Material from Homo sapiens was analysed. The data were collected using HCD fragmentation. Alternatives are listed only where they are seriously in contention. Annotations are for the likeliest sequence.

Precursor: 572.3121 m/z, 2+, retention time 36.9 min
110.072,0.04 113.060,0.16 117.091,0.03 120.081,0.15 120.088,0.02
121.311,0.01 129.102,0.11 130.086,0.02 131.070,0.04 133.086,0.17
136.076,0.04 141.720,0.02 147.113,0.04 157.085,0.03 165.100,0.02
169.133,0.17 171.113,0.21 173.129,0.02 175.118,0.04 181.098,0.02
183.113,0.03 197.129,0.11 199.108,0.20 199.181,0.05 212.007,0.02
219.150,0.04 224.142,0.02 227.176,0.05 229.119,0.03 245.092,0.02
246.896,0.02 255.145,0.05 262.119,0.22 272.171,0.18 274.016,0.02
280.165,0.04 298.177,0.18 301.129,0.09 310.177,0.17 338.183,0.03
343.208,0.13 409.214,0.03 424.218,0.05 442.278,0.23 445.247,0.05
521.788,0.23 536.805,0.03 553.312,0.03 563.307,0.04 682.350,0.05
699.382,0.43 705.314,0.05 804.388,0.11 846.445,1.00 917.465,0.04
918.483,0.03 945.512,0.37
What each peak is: {"846.445": "y7+", "699.382": "y6+", "945.512": "y8+", "442.278": "y4+", "521.788": "y9++", "171.113": "a2+", "199.108": "b2+", "272.171": "y2+", "298.177": "b3+", "169.133": "int PV-CO", "120.081": "imm(F)", "343.208": "y3+", "197.129": "int PV", "255.145": "y2-NH3+", "682.350": "y6-NH3+", "445.247": "b4+", "175.118": "y1+", "563.307": "parent-H2O++", "280.165": "b3-H2O+", "229.119": "int EV", "553.312": "y5-H2O+", "181.098": "b2-H2O+"}
Suggested sequence: TPVFQEVAPR (confident)
Molecular formula: C52H82N14O15; Calculated mass: 1142.6084 Da; Explained intensity: 68%; Bond coverage: 8 of 9; Protein: Allergin-1 (MILR1, Q7Z6M3); Protein positions: 315-324; Protein's organism: Homo sapiens; Residues the ladder does not order: Q5-E6